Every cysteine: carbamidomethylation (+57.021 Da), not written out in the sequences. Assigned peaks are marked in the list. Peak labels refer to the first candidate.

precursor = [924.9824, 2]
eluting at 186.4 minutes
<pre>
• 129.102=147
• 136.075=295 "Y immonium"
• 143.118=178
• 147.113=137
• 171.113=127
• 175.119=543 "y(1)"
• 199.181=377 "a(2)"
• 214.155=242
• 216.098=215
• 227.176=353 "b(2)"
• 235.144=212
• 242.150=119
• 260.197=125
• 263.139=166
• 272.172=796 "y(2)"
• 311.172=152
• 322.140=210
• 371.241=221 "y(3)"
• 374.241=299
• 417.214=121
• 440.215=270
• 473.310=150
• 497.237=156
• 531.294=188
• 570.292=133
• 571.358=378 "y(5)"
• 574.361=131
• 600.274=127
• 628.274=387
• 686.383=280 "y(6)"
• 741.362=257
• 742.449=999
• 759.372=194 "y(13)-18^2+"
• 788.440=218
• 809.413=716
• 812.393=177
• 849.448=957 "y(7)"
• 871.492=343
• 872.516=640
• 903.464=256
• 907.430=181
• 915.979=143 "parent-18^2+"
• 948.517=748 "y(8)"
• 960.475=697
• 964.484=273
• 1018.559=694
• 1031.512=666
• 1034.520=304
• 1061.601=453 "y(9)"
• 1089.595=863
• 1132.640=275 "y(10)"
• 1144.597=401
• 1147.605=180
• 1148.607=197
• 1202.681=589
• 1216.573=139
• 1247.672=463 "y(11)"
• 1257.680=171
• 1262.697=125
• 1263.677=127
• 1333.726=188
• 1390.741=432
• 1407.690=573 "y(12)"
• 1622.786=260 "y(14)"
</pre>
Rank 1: LLSQCDALVYDSLVPR
Reliability: 0.99
Calculated mass: 1847.9451 Da
Share of listed intensity explained: 35%
Backbone bonds with an ion: 12 of 15
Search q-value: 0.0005
Measured neutral mass: 1847.950 Da
Stretches of unproven order: S3-Q4, S12-L13
Looks chimeric with: LGTDAGMLAFEPATVNIK, 2+, precursor 924.48. Ions: y(1) (147.11); b(2) (171.11); y(2) (260.20); y(3) (374.24); y(4) (473.31); y(5) (574.36); y(7) (742.45); y(8) (871.49); y(9) (1018.56); y(10) (1089.60); y(11) (1202.68); y(12) (1333.73); y(13) (1390.74)

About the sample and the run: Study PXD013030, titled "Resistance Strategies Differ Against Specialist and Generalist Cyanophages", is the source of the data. Sample details: organism: Synechococcus; treatment: cyanophage infection. The peptides come from proteins digested with trypsin. MS/MS on Q Exactive, fragmentation by HCD.